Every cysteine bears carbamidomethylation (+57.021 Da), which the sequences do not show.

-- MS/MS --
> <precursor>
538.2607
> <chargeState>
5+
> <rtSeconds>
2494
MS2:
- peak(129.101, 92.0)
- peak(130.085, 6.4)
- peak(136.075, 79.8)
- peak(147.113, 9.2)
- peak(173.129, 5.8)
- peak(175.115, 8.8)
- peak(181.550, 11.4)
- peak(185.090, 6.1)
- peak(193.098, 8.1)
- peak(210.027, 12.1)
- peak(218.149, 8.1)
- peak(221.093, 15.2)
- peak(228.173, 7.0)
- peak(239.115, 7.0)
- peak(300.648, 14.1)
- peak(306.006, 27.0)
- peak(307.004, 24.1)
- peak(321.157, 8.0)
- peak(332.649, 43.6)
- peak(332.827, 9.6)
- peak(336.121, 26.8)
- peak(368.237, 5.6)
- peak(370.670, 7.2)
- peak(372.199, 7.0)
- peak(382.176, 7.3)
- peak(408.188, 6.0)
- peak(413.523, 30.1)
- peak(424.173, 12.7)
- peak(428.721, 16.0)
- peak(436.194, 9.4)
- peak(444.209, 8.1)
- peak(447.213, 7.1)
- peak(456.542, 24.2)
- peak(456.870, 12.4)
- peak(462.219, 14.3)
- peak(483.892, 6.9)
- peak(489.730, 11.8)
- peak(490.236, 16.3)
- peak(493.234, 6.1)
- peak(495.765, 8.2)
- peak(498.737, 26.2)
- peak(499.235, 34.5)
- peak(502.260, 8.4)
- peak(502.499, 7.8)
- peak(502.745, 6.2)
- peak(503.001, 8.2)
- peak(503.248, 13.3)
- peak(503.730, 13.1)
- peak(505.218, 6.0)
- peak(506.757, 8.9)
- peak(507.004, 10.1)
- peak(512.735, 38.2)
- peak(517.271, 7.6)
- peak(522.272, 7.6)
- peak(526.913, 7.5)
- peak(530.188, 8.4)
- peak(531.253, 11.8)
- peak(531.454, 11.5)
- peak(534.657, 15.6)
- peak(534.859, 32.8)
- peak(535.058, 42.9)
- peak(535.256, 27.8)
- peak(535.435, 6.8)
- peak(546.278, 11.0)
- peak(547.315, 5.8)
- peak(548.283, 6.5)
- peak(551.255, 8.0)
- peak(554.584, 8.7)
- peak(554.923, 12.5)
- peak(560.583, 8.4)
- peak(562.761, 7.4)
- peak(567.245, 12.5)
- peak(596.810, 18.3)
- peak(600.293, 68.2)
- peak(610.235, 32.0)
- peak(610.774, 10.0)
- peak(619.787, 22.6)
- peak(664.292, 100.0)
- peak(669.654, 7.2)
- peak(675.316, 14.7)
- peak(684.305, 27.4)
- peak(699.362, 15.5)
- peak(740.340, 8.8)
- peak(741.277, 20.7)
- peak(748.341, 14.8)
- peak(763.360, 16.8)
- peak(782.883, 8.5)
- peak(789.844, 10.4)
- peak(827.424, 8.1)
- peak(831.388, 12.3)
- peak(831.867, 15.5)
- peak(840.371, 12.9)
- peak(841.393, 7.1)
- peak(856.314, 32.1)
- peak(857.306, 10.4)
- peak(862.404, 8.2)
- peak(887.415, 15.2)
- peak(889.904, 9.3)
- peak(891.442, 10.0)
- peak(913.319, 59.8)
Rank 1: HTTERDFHVDEQTTVKVPMM[Oxidation]NR
Chance of being right: 70%
Alternative assignments: HTTERDFHVDEQTTVKVPM[Oxidation]MNR (confidence 25%)
Species: Bos taurus | Neutral mass: 2686.267 Da
Ions assigned under the best match: 239.12 b2; 300.65 y5-CH4SO^2; 332.65 y5^2; 370.67 b6^2; 372.20 y3-CH4SO; 382.18 y6^2; 413.52 b10^3; 436.19 y3; 444.21 b7^2; 456.54 b11^3; 495.77 y8^2; 499.24 internal DFHV; 503.73 b8-H2O^2; 512.74 b8^2; 534.66 parent-H2O^5; 534.86 parent-NH3^5; 535.06 parent-NH3^5 isotope; 535.26 parent-NH3^5 2nd isotope; 546.28 y9^2; 567.25 y4; 596.81 y10^2; 600.29 y5-CH4SO; 610.77 b10-H2O^2; 619.79 b10^2; 664.29 y5; 684.31 b11^2; 699.36 y6-CH4SO; 740.34 b6; 748.34 b12^2; 763.36 y6; 782.88 y13^2; 789.84 b13-H2O^2; 840.37 b14-H2O^2; 887.42 b7; 889.90 b15-H2O^2; 891.44 y7

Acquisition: The sample was sourced from Homo sapiens. Protease: trypsin. Instrument: Orbitrap Eclipse, HCD.